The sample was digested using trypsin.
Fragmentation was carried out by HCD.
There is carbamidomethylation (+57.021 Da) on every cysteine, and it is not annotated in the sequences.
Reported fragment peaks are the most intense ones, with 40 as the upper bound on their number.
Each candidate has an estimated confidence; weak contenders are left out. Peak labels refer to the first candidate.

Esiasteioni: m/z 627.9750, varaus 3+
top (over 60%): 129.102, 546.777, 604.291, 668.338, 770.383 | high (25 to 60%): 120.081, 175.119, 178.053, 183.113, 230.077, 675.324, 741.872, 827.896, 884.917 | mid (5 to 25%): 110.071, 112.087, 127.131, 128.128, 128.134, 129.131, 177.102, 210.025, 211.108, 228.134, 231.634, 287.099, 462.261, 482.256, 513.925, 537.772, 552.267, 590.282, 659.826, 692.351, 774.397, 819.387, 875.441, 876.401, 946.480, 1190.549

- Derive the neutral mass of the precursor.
  M = (m/z − 1.00728) × 3 = 1880.903 Da.

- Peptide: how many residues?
  A total of 16 residues.

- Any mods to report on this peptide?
  None to report.

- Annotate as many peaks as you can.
  - 175.119: y1 +R
- 462.261: y3 +MR
- 231.634: y3++
- 692.351: y5 +TE
- 482.256: y8++ +ATV
- 546.777: y9++ +E
- 604.291: y10++ +D
- 668.338: y11++ +K
- 741.872: y12++ +F
- 770.383: y13++ +G
- 513.925: y13+++
- 827.896: y14++ +D
- 552.267: y14+++
- 884.917: y15++ +N
- 590.282: y15+++
- 228.134: b2 +LN
- 675.324: y5-NH3
- 774.397: y6-NH3
- 875.441: y7-NH3
- 946.480: y8-NH3
- 537.772: y9-H2O++
- 659.826: y11-NH3++
- 819.387: y14-NH3++
- 876.401: y15-NH3++
- 211.108: b2-NH3
- 230.077: int ND
- 287.099: int NDG
- 112.087: Imm-R-NH3
- 120.081: Imm-F

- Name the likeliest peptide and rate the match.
  LNDGFKDEATVTEMRR
Match probability: 99%